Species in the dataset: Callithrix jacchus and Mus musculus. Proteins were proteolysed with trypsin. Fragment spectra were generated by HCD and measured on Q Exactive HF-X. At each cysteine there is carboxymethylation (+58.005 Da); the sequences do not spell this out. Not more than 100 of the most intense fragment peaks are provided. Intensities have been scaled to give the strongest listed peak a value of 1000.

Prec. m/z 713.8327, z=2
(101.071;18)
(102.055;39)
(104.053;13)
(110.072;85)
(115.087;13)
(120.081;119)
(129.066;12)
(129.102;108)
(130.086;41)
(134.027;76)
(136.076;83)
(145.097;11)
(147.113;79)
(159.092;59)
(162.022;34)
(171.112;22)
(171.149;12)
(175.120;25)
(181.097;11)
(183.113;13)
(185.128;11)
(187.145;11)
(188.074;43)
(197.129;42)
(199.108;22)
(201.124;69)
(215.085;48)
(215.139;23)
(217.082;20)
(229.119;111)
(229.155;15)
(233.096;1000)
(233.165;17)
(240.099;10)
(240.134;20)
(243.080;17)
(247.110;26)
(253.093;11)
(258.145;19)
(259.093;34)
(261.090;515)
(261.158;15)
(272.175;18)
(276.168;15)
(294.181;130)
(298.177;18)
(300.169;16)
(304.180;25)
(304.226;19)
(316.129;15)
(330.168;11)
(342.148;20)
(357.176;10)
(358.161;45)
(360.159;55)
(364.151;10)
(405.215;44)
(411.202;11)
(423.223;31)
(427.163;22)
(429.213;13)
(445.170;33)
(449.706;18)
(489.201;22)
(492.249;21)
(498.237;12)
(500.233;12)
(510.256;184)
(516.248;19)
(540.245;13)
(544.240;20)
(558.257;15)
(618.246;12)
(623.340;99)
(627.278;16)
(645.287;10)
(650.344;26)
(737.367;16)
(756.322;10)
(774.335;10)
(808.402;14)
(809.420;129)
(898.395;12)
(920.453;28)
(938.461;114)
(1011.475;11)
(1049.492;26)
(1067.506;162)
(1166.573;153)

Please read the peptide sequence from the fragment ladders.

The precursor's neutral mass is 1425.651 Da, given m/z 713.8327 and charge 2+.

Reading the y ions from the C-terminus, with water plus a proton (19.018) as the start:
y1 147.113: +128.095 = K
y2 294.181: +147.068 = F
y3 423.223: +129.042 = E
y4 510.256: +87.033 = S
y5 623.340: +113.084 = L/I
y6 809.420: +186.080 = W
y7 938.461: +129.041 = E
y8 1067.506: +129.045 = E
y9 1166.573: +99.067 = V
From the last y ion to the intact peptide (MH+): 260.09 = perhaps C(+58.01) + V, or E + M (order unknown)

b ions in order from the N-terminus, measured from a proton (1.007):
b2 261.090: +260.083 = perhaps C(+58.01) + V, or E + M (order unknown)
b3 360.159: +99.069 = V
b4 489.201: +129.042 = E
b5 618.246: +129.045 = E

Result: [260.083 Da]VEEWLSEFK, incomplete where a mass is shown. L is written for L/I.

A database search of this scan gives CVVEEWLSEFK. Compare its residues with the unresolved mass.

- C[Carboxymethyl]V: calculated 260.083, observed 260.083
Calculated mass 1425.649 Da; observed 1425.651 Da.

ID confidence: almost certain, 99%
Peaks accounted for: {"147.11": "y1", "294.18": "y2", "423.22": "y3", "510.26": "y4", "623.34": "y5", "809.42": "y6", "405.22": "y6 2+", "938.46": "y7", "1067.51": "y8", "1166.57": "y9", "261.09": "b2", "360.16": "b3", "489.20": "b4", "618.25": "b5", "129.10": "y1-H2O", "130.09": "y1-NH3", "276.17": "y2-H2O", "492.25": "y4-H2O", "920.45": "y7-H2O", "1049.49": "y8-H2O", "243.08": "b2-H2O", "342.15": "b3-H2O", "134.03": "a1", "233.10": "a2", "183.11": "internal LS-H2O", "201.12": "internal LS", "217.08": "internal SE", "229.12": "internal VE", "259.09": "internal EE", "272.18": "internal WL-CO", "300.17": "internal WL", "316.13": "internal EW", "330.17": "internal LSE", "358.16": "internal VEE", "364.15": "internal SEF", "411.20": "internal EWL-H2O", "427.16": "internal EEW-H2O", "429.21": "internal EWL", "445.17": "internal EEW", "516.25": "internal EWLS", "544.24": "internal VEEW", "558.26": "internal EEWL", "102.06": "Imm-E", "120.08": "Imm-F", "159.09": "Imm-W"}